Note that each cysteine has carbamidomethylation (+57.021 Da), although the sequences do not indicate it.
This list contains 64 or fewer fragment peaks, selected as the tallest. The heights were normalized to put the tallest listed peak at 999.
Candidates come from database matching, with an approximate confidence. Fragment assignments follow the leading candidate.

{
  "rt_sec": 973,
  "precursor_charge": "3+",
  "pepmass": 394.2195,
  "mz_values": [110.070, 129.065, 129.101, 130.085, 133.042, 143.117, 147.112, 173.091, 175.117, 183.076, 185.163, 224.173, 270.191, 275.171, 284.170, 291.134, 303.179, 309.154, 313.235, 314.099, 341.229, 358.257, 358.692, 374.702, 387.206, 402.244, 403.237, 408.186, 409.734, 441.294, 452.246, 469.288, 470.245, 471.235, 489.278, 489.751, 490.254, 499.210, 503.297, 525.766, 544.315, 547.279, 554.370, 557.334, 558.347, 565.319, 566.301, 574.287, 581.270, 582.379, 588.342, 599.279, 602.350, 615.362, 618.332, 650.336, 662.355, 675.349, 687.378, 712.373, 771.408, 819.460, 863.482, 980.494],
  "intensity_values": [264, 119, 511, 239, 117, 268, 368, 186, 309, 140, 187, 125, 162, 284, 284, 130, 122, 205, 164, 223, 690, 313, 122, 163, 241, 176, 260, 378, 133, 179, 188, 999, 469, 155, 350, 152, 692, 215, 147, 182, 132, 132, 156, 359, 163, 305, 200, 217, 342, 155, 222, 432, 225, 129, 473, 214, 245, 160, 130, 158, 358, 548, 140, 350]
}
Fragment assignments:
147.112 y1 +K
284.170 y2 +H
470.245 y4 +GE
599.279 y5 +E
712.373 y6 +L
270.191 b2 +RL
341.229 b3 +A
469.288 b4 +Q
582.379 b5 +L
129.101 y1-H2O
130.085 y1-NH3
581.270 y5-H2O
291.134 y5-H2O^2
313.235 a3
441.294 a4
110.070 H immonium
Candidates, best first:
* RLAQLEGEHK	very strong, 99%
Formula: C50H85N17O16
Mass error: +0.6 ppm
Intensity explained: 33%
Backbone bonds with an ion: 7 of 9
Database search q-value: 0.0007
Species: Drosophila melanogaster

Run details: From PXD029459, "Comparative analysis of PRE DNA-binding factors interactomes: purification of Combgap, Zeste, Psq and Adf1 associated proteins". The material is from Drosophila melanogaster. Sample conditions: strain: S2 cells; material: nuclear extract; extract: immunoprecipitation eluate. Proteolysis: trypsin. Run on Orbitrap Fusion Lumos.